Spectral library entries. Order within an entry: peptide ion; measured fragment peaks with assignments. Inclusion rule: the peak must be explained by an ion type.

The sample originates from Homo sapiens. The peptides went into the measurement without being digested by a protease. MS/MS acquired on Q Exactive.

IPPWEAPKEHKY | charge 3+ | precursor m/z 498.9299
102.056 / 0.04 (imm E)
110.072 / 0.13 (imm H)
136.076 / 0.08 (imm Y)
182.082 / 0.05 (y1)
183.149 / 0.09 (a2)
211.145 / 0.08 (b2)
310.176 / 0.07 (y2)
413.187 / 0.07 (PWE internal)
594.300 / 0.05 (y9 2+)
620.352 / 0.07 (PKEHK internal)
801.428 / 0.06 (y6)
872.458 / 0.12 (y7)
1001.506 / 0.10 (y8)
1284.646 / 0.59 (y10)
1381.699 / 1.00 (y11)
How sure: 0.99